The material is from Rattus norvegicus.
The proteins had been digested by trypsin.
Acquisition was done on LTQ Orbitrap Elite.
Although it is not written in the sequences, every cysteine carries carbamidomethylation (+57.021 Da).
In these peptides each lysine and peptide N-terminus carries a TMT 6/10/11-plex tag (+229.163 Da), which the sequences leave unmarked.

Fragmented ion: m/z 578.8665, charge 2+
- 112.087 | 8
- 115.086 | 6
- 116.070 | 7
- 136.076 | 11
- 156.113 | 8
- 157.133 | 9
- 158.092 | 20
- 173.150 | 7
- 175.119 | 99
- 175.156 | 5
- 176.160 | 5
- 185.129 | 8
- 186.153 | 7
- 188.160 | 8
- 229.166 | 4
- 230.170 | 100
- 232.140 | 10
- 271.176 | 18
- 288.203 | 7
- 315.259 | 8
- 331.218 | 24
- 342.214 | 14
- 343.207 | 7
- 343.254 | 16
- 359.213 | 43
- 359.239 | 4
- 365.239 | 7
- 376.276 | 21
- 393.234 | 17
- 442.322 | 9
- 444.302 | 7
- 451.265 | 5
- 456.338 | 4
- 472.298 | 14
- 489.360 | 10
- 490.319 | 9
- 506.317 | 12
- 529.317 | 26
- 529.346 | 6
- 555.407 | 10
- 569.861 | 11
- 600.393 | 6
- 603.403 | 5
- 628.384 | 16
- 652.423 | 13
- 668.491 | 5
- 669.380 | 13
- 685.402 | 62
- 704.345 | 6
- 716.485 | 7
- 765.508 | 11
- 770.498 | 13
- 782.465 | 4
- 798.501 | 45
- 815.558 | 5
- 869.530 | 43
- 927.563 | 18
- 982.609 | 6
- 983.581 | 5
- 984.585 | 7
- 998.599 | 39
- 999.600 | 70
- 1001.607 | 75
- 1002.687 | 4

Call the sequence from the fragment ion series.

In neutral form, the 2+ precursor at m/z 578.8665 has a mass of 1155.718 Da.

y ions, from the C-terminus, starting at water plus a proton (19.018):
y1 175.119: +156.101 = R
y2 288.203: +113.084 = L/I
y3 359.239: +71.036 = A
y5 529.346: +170.107 = a gap that may be A + V, or G + L/I (this step gives no order)
Spacing between the final y ion and MH+: 627.38 = a gap of unknown composition

b ions: N-terminus first, starting mass one proton (1.007):
b1 359.213: +358.206 = E with the terminal +229.16
b2 472.298: +113.085 = L/I
b3 529.317: +57.019 = G
b4 628.384: +99.067 = V
b5 685.402: +57.018 = G
b6 798.501: +113.099 = L/I
b7 869.530: +71.029 = A
b8 982.609: +113.079 = L/I
Between the last b ion and the whole peptide (MH+ - H2O): 156.11 = R

Record: peptide ELGVGLALR, matched; mass 1155.718 Da, calculated. Caveat: nothing in these steps tells L from I.

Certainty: very high, 99%
Peak assignments: 230.170 -> cleaved tag, 175.119 -> y1, 685.402 -> b5, 798.501 -> b6, 869.530 -> b7, 359.213 -> b1, 529.317 -> b3, 331.218 -> a1, 158.092 -> y1-NH3, 271.176 -> y2-NH3, 628.384 -> b4, 472.298 -> b2, 342.214 -> y3-NH3, 770.498 -> a6, 569.861 -> precursor-H2O^2+, 157.133 -> internal LA-CO, 185.129 -> internal LA, 112.087 -> immonium R-NH3, 444.302 -> a2, 288.203 -> y2, 600.393 -> a4, 982.609 -> b8, 529.346 -> y5, 359.239 -> y3